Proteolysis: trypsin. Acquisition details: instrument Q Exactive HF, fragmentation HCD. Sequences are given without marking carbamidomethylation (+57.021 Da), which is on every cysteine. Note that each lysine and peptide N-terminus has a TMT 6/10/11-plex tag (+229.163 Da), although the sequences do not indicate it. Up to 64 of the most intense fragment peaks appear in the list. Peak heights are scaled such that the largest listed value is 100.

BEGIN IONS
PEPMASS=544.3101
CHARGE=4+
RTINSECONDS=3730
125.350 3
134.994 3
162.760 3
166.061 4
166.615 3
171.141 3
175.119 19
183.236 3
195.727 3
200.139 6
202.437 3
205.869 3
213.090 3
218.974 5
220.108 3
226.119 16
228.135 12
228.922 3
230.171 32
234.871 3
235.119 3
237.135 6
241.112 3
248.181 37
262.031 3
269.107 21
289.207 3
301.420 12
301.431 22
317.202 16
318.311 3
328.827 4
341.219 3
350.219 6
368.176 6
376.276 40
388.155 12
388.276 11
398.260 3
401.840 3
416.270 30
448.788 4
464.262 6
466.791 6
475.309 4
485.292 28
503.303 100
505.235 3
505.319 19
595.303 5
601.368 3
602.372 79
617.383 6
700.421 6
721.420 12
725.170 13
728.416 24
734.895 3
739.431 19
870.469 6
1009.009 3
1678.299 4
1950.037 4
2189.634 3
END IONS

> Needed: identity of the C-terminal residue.
Lysine, symbol K.

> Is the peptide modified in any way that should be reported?
Modifications to report: none.

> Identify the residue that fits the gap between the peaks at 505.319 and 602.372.
With a residue mass of 97.053, proline (P) matches the gap of 97.053.

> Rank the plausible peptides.
SVSPQLNLVHMHPEK
Assignment confidence: 0.99

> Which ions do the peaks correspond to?
  376.276 y1
  505.319 y2
  602.372 y3
  739.431 y4
  870.469 y5
  317.202 b1
  416.270 b2
  503.303 b3
  728.416 b5
  721.420 y4-H2O
  398.260 b2-H2O
  485.292 b3-H2O
  289.207 a1
  388.276 a2
  475.309 a3
  700.421 a5
  200.139 int. LN-CO
  226.119 int. PQ
  228.135 int. LN
  235.119 int. HP
  237.135 int. VH
  241.112 int. HM-CO
  269.107 int. HM
  341.219 int. LNL
  350.219 int. LVH
  368.176 int. VHM
  464.262 int. NLVH
  505.235 int. VHMH
  230.171 intact tag

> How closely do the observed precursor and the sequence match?
Referenced to the computed m/z of 544.3094, the error is +1.4 ppm.

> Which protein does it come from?
Protein unc-80 homolog (Unc80, Q8BLN6), residues 2135 to 2149.

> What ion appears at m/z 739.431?
m/z 739.431 represents y4, namely the last 4 residues (HPEK), charge 1+.

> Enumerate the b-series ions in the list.
b1, b2, b3 and b5.